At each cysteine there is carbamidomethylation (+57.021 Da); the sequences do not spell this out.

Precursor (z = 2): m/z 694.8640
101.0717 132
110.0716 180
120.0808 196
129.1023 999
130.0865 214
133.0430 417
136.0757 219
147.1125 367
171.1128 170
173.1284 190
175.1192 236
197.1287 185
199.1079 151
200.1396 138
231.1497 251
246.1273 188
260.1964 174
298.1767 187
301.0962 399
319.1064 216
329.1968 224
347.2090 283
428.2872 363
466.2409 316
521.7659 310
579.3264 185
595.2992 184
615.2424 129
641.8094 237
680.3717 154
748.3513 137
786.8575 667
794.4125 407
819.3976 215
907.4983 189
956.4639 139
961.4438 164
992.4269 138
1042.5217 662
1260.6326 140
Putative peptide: KAFPCLDEPALK - 0.99
Chemical formula: C63H101N15O18S
Mass error: -2.5 ppm
Bond coverage: 6 of 11
Neutral mass: 1387.713 Da
Interpreted peaks:
101.0717 132 ?
110.0716 180 ?
120.0808 196 imm. F
129.1023 999 y1-H2O
130.0865 214 y1-NH3
133.0430 417 imm. C(cam)
136.0757 219 ?
147.1125 367 y1
171.1128 170 ?
173.1284 190 ?
175.1192 236 ?
197.1287 185 ?
199.1079 151 ?
200.1396 138 b2
231.1497 251 ?
246.1273 188 ?
260.1964 174 y2
298.1767 187 ?
301.0962 399 ?
319.1064 216 ?
329.1968 224 b3-H2O
347.2090 283 b3
428.2872 363 y4
466.2409 316 ?
521.7659 310 y9++
579.3264 185 ?
595.2992 184 y10++
615.2424 129 internal-PCLDE
641.8094 237 ?
680.3717 154 ?
748.3513 137 ?
786.8575 667 ?
794.4125 407 ?
819.3976 215 ?
907.4983 189 ?
956.4639 139 ?
961.4438 164 b8
992.4269 138 ?
1042.5217 662 y9
1260.6326 140 y11

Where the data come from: The biological material was derived from Nematostella vectensis. Cleavage enzyme: trypsin. The mass spectrometer used was Q Exactive, with HCD as the fragmentation method.